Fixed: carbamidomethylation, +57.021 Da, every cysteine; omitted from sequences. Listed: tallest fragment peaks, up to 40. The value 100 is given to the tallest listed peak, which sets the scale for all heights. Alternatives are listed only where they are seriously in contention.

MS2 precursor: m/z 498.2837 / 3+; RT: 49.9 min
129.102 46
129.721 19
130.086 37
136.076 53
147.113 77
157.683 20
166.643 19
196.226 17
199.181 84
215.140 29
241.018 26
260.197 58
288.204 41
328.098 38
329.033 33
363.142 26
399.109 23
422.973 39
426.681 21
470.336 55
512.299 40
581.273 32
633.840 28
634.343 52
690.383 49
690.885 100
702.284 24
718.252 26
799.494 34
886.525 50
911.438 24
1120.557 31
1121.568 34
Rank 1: ILNEHSSLEPIIK - confident, 99%
PTMs: none | Theoretical neutral mass: 1491.8297 Da | Share of listed intensity explained: 48% | Bonds covered: 9 of 12 | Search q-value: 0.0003 | From protein: Dynein heavy chain, putative (PBANKA_0615700, A0A509AM44) | Residues: 3295-3307 | Observed mass: 1491.829 Da | Residues whose order the peaks leave open: N3-E4, S7-E9
Peak labels: a2 199.18, y1 147.11, y2 260.20, y4 470.34, y8 886.53, y12²⁺ 690.38, y1-H2O 129.10, y9²⁺ 512.30, y1-NH3 130.09, y7 799.49, b10 isotope 1121.57, b10 1120.56, y11²⁺ 633.84

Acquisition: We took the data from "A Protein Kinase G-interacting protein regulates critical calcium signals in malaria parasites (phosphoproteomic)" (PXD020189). Sample species: Plasmodium berghei ANKA. The study examines how the cGMP-dependent protein kinase PKG controls calcium signals in malaria parasites through its partner protein ICM1. Phosphoproteomic analysis in Plasmodium berghei gametocytes maps a densely phosphorylated ICM1 region whose phosphorylation depends on PKG activity. Proteins separated by SDS-PAGE, 180-220 kDa band excised, in-gel trypsin digestion, TiO2 then Fe-NTA phosphopeptide enrichment; nanoLC C18 90 min gradient, Orbitrap Fusion Lumos DDA with HCD. Proteins were digested with trypsin. Instrument | Orbitrap Fusion Lumos.